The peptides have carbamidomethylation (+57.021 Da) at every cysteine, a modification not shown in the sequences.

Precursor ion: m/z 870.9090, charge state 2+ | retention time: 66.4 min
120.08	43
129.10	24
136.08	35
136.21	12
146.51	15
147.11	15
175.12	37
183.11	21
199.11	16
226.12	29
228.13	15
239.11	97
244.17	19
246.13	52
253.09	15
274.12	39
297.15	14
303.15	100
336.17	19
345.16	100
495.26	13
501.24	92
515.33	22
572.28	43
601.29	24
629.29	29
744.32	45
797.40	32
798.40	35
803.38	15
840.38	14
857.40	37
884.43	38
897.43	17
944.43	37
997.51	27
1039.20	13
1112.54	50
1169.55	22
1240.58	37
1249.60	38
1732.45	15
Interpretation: CLAFHDISPQAPTHF
Assignment confidence: firm
Other possibilities: none found
Molecular formula: C79H113N21O22S
Calculated mass: 1739.8090 Da
Explained intensity: 70%
Taxon: Homo sapiens
Neutral mass: 1739.803 Da
What each peak is: 303.15 = y2 | 501.24 = y4 | 572.28 = y5 | 797.40 = y7 | 884.43 = y8 | 997.51 = y9 | 1112.54 = y10 | 1249.60 = y11 | 274.12 = b2 | 345.16 = b3 | 629.29 = b5 | 744.32 = b6 | 857.40 = b7 | 944.43 = b8 | 1169.55 = b10 | 1240.58 = b11 | 246.13 = a2 | 601.29 = a5 | 199.11 = internal-PT | 226.12 = internal-PQ | 253.09 = internal-HD | 297.15 = internal-PQA | 336.17 = internal-PTH | 495.26 = internal-PQAPT | 120.08 = imm(F)

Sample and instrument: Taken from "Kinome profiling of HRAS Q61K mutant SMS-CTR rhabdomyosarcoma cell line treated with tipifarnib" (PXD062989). The sample material stems from Homo sapiens. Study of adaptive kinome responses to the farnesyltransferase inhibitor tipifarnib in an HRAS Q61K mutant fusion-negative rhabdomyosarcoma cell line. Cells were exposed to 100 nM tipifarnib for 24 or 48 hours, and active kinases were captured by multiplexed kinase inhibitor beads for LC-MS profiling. Sample conditions: strain: SMS-CTR; material: rhabdomyosarcoma cell line; genotype: HRAS Q61K mutant; extract: multiplexed kinase inhibitor bead enrichment. Protein cleavage by trypsin. The peptide ions were fragmented by HCD; the mass spectrometer was Q Exactive HF.